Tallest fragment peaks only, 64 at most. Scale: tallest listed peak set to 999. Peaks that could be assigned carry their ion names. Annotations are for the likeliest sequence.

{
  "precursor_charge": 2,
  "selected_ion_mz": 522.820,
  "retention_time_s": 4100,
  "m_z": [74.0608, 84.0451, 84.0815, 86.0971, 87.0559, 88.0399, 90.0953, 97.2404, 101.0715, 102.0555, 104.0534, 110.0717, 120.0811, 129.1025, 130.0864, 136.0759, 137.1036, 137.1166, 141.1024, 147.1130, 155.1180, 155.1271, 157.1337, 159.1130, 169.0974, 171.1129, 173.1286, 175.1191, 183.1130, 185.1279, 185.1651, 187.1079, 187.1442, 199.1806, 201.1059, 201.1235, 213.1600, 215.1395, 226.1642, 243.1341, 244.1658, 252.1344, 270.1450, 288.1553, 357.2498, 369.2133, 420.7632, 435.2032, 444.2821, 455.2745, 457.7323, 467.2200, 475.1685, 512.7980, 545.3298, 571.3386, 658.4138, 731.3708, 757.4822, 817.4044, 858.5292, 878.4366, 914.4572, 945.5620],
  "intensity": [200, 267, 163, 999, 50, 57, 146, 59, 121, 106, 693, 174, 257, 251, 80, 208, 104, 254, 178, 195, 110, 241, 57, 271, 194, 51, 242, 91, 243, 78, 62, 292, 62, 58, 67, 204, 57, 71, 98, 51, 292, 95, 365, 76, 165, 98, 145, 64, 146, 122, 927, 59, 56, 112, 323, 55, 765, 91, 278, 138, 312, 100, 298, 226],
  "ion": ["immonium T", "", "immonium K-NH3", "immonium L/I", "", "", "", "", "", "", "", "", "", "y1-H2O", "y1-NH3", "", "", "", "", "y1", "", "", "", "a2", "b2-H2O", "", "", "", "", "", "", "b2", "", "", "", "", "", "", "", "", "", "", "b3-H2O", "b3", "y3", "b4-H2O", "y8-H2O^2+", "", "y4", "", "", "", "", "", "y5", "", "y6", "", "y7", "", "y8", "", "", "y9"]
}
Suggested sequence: VSTVITSPLK [99%]
PTMs: none
Chemical formula: C47H85N11O15
Monoisotopic mass: 1043.6227 Da
Intensity explained: 44%
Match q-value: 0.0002
Order taken from the database: P8-L9

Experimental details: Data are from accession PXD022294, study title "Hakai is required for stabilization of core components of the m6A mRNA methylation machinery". The sample is from Drosophila melanogaster. The sample: strain: S2R+; material: cells; silac mix: Hakai knockdown (heavy) vs lacZ control knockdown (light), forward. Digestion: trypsin. Instrument: Q Exactive Plus (fragmentation by HCD).